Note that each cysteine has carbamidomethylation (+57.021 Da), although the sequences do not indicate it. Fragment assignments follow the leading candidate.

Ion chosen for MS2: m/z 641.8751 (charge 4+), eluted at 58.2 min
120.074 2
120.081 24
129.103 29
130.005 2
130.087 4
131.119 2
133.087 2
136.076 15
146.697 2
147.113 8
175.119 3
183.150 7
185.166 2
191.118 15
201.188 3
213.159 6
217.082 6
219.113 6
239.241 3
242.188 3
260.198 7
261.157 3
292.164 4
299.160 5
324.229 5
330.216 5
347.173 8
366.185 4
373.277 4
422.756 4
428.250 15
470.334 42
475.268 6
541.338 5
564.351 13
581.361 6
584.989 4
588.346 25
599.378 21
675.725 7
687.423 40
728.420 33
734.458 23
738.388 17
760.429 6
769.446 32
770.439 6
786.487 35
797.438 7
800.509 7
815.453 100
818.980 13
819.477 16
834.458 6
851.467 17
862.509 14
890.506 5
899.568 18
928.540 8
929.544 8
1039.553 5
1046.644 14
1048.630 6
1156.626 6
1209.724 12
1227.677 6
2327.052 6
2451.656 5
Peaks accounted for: 120.081 -> immonium F; 129.103 -> y1-H2O; 130.087 -> y1-NH3; 136.076 -> immonium Y; 147.113 -> y1; 185.166 -> int IV-CO; 191.118 -> a2; 213.159 -> int IV; 217.082 -> int SE; 219.113 -> b2; 242.188 -> y2-H2O; 260.198 -> y2; 292.164 -> int YK; 324.229 -> int PIL; 347.173 -> b3; 373.277 -> y3; 428.250 -> int KAEV; 470.334 -> y4; 475.268 -> b4; 581.361 -> y5-H2O; 588.346 -> b5; 599.378 -> y5; 687.423 -> b6; 728.420 -> y6; 760.429 -> b13-H2O++; 769.446 -> b13++; 786.487 -> b7; 797.438 -> y7-H2O; 815.453 -> y7; 818.980 -> b14++; 819.477 -> b14++ isotope; 899.568 -> b8; 928.540 -> y8; 929.544 -> y8 isotope; 1039.553 -> b18-NH3++; 1046.644 -> b9; 1209.724 -> b10; 1227.677 -> y11
Best match: AFQKIVVLFYKAEVLSEEPILK
Match confidence: 0.99
Could also be: none
Calculated monoisotopic mass: 2563.4665 Da
Explained intensity: 76%
Cleavages seen: 19 of 21
Protein: eIF5-mimic protein 2 (BZW1, Q7L1Q6)
Taxon: Homo sapiens
Measured neutral mass: 2563.471 Da

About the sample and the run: Source organism: Homo sapiens. Proteolysis was carried out with trypsin. Fragmentation type: HCD.